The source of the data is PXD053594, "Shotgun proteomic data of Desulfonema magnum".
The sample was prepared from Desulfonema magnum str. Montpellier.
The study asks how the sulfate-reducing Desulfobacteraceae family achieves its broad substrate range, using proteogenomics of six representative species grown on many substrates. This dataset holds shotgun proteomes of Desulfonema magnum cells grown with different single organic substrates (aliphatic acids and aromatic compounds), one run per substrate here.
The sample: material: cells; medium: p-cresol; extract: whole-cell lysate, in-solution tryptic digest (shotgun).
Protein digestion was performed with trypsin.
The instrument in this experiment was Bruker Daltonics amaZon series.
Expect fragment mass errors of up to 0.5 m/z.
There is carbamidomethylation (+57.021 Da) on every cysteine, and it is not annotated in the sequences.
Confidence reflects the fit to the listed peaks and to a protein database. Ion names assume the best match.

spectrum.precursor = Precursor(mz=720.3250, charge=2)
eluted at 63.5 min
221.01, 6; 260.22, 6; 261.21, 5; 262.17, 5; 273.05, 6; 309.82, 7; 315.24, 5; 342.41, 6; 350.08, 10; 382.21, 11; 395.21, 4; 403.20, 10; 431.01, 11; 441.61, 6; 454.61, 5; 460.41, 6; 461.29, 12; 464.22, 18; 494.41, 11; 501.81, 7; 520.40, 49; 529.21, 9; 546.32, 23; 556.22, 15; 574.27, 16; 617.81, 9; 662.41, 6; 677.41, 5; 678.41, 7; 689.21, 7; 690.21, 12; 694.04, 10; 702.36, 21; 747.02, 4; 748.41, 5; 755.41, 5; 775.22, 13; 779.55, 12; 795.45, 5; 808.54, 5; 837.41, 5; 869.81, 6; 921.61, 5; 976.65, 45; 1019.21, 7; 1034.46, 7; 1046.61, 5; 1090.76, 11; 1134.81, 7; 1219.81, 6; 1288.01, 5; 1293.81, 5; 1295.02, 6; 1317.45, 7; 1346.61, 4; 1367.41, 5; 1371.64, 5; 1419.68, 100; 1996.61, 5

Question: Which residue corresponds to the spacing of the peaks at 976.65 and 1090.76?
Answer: The distance between the peaks is 114.11, which fits the residue mass of asparagine (N), 114.04.

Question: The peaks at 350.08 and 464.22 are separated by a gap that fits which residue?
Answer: The residue matching the gap of 114.14 is asparagine (N), residue mass 114.04.

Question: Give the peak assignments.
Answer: y4 494.41, y9 976.65, y10 +N 1090.76, y11 +E 1219.81, b2 +YG 221.01, b3 +E 350.08, b4 +N 464.22, b12 1293.81, y6-NH3 677.41, y7-H2O++ or y7-NH3++ 403.20

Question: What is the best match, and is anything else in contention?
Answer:
* YGENPGQEAALYK [99%]

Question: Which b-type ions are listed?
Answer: b2, b3, b4 and b12.